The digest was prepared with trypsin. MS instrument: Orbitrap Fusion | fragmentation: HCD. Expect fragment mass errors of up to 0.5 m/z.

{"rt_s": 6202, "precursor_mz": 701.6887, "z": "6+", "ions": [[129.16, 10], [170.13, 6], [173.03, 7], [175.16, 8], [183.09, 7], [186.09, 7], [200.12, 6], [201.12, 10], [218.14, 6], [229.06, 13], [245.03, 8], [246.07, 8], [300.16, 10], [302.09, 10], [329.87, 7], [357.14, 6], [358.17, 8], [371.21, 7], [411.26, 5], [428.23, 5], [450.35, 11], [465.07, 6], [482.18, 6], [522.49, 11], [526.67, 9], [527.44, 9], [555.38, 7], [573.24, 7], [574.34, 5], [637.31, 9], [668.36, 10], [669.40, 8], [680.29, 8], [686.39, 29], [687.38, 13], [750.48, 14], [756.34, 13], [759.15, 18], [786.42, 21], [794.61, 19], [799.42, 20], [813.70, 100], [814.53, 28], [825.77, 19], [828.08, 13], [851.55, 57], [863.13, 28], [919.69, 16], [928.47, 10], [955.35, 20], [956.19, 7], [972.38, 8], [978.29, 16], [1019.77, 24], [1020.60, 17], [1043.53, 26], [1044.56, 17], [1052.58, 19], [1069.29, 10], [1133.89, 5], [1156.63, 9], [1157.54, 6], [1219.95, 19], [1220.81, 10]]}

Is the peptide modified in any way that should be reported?
Modifications to report: none.

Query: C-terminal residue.
Arginine, R.

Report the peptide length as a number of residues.
Number of residues: 37.

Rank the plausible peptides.
EARESLLEDIQANNALGDEVEAIVKDVCKPNEFDKFR
Estimated probability: 0.99

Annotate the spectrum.
813.70 (y21+++ or y13++) | 851.55 (y22+++) | 686.39 (b6) | 863.13 (y14++) | 1043.53 (b9) | 1019.77 (y17++) | 799.42 (b7) | 955.35 (y7 or y16++) | 1219.95 (y21++) | 794.61 (y20+++) | 1052.58 (y8) | 1044.56 (b9 M+1) | 919.69 (y15++) | 687.38 (b6 M+1) | 828.08 (b15++) | 756.34 (y19+++) | 450.35 (y3) | 522.49 (b9++) | 201.12 (b2) | 1069.29 (y18++) | 928.47 (b8) | 668.36 (b6-H2O) | 1156.63 (b10) | 175.16 (y1) | 173.03 (a2) | 555.38 (b5-H2O) | 183.09 (b2-H2O) | 573.24 (b5) | 465.07 (b8++) | 357.14 (b3) | 1157.54 (b10 M+1) | 1133.89 (y19++)

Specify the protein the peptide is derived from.
Protein Shroom2 (Shroom2, A2ALU4), residues 1318 to 1354.

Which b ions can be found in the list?
b2, b3, b5, b6, b7, b8, b9, b10 and b15.